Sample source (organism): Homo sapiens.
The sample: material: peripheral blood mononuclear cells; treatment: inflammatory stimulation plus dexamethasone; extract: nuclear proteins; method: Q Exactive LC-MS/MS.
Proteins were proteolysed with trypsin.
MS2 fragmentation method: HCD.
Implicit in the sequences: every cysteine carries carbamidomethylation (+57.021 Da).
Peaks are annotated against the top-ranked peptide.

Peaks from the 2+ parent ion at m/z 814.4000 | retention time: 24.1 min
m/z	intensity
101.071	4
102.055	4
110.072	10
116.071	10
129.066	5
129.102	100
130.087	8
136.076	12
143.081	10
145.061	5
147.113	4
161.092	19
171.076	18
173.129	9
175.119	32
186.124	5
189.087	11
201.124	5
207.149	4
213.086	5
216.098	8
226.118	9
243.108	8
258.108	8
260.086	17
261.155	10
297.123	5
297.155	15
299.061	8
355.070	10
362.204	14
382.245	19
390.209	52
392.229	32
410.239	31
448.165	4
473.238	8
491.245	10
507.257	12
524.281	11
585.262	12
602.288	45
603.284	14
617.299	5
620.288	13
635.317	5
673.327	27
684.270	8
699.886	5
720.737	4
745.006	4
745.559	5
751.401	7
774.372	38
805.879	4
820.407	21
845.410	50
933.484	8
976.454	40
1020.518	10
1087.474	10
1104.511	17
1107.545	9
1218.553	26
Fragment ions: 390.21 -> y3 | 845.41 -> y8 | 602.29 -> y5 | 976.45 -> y9 | 774.37 -> y7 | 175.12 -> y1 | 392.23 -> b4-H2O | 410.24 -> b4 | 673.33 -> y6 | 1218.55 -> y11 | 382.25 -> a4 | 1104.51 -> y10 | 297.16 -> b3 | 585.26 -> y5-NH3 | 507.26 -> b5-NH3 | 524.28 -> b5 | 1087.47 -> y10-NH3 | 243.11 -> internal NQ | 216.10 -> internal SQ | 213.09 -> internal PD | 635.32 -> b6-NH3 | 186.12 -> internal GK | 101.07 -> imm. Q | 805.88 -> prec-NH3++
Potential peptides:
1. (pyro)-QGKINQMATAPDSQR (0.99)
Modifications: cyclisation to pyroglutamate on the N-terminus
Mass error: +4.3 ppm
Bond coverage: 10 of 14
From protein: Structural maintenance of chromosomes protein 3 (SMC3, Q9UQE7)
Taxon: Homo sapiens